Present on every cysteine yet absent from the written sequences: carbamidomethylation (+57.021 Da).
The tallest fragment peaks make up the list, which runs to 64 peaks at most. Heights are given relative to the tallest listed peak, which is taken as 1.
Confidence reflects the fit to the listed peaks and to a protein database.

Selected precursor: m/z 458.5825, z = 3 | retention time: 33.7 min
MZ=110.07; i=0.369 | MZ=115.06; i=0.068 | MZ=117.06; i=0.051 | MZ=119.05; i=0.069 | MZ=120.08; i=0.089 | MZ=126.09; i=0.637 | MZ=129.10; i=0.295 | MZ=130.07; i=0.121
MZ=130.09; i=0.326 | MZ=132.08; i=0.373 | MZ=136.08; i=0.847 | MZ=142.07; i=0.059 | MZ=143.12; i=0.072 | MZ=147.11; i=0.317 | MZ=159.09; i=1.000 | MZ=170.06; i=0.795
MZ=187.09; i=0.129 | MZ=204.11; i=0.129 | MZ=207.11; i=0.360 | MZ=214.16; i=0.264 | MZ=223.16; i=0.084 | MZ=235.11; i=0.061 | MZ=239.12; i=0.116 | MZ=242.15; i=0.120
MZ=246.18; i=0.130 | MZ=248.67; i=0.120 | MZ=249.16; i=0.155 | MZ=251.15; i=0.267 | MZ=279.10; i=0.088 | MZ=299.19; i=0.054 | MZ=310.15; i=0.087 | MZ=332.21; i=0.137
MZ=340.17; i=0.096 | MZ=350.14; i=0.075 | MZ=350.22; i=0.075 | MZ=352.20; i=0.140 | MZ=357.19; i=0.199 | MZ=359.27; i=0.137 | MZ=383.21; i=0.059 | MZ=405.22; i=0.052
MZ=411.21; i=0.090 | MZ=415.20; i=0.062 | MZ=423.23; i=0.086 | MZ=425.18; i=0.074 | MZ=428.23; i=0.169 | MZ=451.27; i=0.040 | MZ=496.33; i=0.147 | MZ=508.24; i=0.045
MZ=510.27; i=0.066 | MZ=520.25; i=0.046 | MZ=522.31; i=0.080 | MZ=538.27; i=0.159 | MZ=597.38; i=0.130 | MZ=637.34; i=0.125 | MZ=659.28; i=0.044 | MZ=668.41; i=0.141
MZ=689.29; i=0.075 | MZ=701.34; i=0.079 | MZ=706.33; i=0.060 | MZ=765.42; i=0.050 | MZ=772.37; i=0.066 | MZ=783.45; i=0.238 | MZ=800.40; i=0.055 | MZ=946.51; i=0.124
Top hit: (ac)-WKAYDATHLVK - 99%
Modifications: acetylation on the N-terminus; Molecular formula: C65H96N16O17; Precursor error: +8.5 ppm; Bonds covered: 9 of 10; Source protein: S-formylglutathione hydrolase (ESD, P10768); Measured neutral mass: 1372.726 Da; Order not shown by the fragments: W1-K2
Identified fragments: imm(H) = 110.07; y_1-H2O = 129.10; y_1-NH3 = 130.09; imm(Y) = 136.08; y_1 = 147.11; imm(W) = 159.09; internal AY-CO = 207.11; internal HL-CO = 223.16; internal AY = 235.11; internal TH = 239.12; y_2 = 246.18; y_4++ = 248.67; internal HL = 251.15; internal YD = 279.10; y_5++ = 299.19; b_2-NH3 = 340.17; internal AYD = 350.14; internal HLV = 350.22; internal THL = 352.20; b_2 = 357.19; y_3 = 359.27; b_3-NH3 = 411.21; internal DATH = 425.18; b_3 = 428.23; internal THLV = 451.27; y_4 = 496.33; b_8++ = 508.24; y_5 = 597.38; y_6 = 668.41; b_5-NH3 = 689.29; b_5 = 706.33; y_7 = 783.45; y_8 = 946.51

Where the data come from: The sample is from Homo sapiens. Enzyme used for proteolysis: trypsin. Fragmented by HCD.